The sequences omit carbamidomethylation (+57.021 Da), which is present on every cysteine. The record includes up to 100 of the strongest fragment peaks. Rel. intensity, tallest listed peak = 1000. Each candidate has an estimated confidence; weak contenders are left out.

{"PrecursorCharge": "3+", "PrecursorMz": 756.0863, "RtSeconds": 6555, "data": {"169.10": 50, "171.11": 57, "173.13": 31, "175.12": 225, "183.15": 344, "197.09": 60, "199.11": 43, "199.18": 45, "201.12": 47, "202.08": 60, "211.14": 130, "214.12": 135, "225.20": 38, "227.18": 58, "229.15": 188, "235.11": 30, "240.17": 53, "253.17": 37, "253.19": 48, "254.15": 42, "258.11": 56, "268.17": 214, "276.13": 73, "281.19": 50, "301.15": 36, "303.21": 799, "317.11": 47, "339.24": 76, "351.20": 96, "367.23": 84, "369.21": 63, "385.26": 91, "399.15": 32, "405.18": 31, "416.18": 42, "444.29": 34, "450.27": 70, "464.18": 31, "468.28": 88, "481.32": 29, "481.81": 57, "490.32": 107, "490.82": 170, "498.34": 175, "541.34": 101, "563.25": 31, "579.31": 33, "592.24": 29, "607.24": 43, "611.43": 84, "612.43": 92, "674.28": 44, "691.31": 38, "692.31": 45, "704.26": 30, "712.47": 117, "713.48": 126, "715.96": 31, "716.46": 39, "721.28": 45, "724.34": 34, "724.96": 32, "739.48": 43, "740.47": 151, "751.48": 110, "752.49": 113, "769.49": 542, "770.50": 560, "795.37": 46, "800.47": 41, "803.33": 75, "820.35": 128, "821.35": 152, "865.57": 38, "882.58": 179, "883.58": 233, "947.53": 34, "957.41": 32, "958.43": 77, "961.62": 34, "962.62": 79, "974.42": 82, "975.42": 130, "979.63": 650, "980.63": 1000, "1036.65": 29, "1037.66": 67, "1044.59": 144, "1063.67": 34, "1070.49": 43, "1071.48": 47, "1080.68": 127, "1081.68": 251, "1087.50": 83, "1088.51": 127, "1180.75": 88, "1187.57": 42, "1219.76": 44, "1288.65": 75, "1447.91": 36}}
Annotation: {"y9": 979.63, "y7": 769.49, "int(PGL)": 268.17, "y2": 229.15, "y8": 882.58, "y4": 498.34, "b2": 214.12, "y2-H2O": 211.14, "b7": 820.35, "y10": 1080.68, "y6": 712.47, "y7-H2O": 751.48, "y9++": 490.32, "y3": 385.26, "int(PGLVT)": 468.28, "y5": 611.43, "int(PGLV)": 367.23, "b10": 1087.50, "b9": 974.42, "int(TPLG)": 369.21, "b2-NH3": 197.09, "int(NSD)": 317.11, "b10-NH3 isotope": 1071.48, "b6-NH3": 674.28, "b10-NH3": 1070.49, "b4": 416.18, "b6": 691.31, "b3": 301.15, "y9-H2O": 961.62, "b4-NH3": 399.15, "int(NSDF)": 464.18, "int(FQE)": 405.18, "b5": 563.25, "y4-NH3": 481.32}
Candidate sequences:
1) VNSDFQEPGLVTPLGTLLRPL: very strong
Formula: C103H168N26O31
Error: +0.1 ppm
Bonds covered: 17 of 20
Protein's organism: Chlamydomonas reinhardtii
Stretches of unproven order: V1-N2, P8-G9, P20-L21

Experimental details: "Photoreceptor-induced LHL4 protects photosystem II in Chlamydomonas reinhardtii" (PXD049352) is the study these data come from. The sample analysed here came from Chlamydomonas reinhardtii. The peptides come from proteins digested with trypsin. Which instrument? Orbitrap Exploris 480.